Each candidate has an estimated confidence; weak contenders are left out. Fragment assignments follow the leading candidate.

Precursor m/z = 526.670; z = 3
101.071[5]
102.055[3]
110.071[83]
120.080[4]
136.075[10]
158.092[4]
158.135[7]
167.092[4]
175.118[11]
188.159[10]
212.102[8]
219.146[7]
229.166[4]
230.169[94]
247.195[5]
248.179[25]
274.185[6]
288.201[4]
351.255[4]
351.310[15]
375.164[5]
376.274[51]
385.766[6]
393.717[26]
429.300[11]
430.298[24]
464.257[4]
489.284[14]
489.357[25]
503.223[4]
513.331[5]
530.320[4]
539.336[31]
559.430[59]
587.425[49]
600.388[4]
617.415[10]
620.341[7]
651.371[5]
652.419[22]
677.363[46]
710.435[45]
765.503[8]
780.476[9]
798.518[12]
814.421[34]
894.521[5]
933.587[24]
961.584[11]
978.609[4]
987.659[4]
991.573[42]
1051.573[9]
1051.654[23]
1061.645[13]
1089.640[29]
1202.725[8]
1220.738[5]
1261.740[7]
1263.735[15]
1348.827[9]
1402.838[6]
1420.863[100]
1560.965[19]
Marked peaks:
y1 +K[+229.1629] 376.274
y2 +L 489.357
y3 +Q 617.415
y4 +Y 780.476
y5 +N 894.521
y6 +P 991.573
b1 +[+229.1629]-K[+229.1629] 587.425
b3 +PN 798.518
b4 +Y 961.584
b5 +Q 1089.640
b6 +L 1202.725
y3-NH3 600.388
a1 559.430
a4 933.587
a5 1061.645
int. PNY 375.164
int. PNYQ 503.223
imm(Q) 101.071
imm(Y) 136.075
intact tag 230.169
Leading candidate: [+229.1629]-K[+229.1629]PNYQLK[+229.1629]
Estimated confidence: 0.99
Not ruled out: none
PTMs: a TMT 6/10/11-plex tag on the N-terminus, a TMT 6/10/11-plex tag on K1 and a TMT 6/10/11-plex tag on K7
Chemical formula: C65[13C]12H127N14[15N]3O17
Intensity explained: 40%
Bonds covered: 6 of 6

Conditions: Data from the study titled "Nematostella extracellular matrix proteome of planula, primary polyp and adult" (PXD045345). organism=Nematostella vectensis. Sample conditions: material: decellularized mesoglea (extracellular matrix). Proteins were cut into peptides with trypsin. For these measurements the instrument was Q Exactive.